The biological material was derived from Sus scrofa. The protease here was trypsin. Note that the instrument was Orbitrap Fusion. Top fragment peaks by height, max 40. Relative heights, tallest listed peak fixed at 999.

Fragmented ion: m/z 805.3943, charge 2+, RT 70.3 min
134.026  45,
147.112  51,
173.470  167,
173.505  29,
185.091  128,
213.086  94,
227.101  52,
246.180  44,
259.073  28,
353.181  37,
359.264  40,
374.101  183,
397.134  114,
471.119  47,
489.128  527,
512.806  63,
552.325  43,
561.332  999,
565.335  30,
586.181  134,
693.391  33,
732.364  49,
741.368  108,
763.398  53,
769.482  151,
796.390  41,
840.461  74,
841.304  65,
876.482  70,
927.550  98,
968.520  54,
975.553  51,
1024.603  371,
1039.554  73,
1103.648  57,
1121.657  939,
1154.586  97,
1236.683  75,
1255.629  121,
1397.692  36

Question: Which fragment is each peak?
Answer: y1 (147.112) | a2 (185.091) | b2 (213.086) | internal-PE (227.101) | y2 (246.180) | internal-PC(+58.01) (259.073) | internal-PPGT (353.181) | y3 (359.264) | b3 (374.101) | b4-H2O (471.119) | b4 (489.128) | y10(2+) (512.806) | y11-H2O(2+) (552.325) | y11(2+) (561.332) | b5 (586.181) | y7 (769.482) | precursor-H2O(2+) (796.390) | b8 (841.304) | y9 (927.550) | y10 (1024.603) | y11-H2O (1103.648) | y11 (1121.657) | y12 (1236.683) | y13 (1397.692)

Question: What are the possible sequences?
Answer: DPC(+58.01)DPPGTPEAIIVK (99%)
Likely also present: AGPETDAQFQFTGIK/2 at m/z 805.40, with y5 (565.335) | y6 (693.391) | y7 (840.461) | y8 (968.520) | y9 (1039.554) | y10 (1154.586) | y11 (1255.629)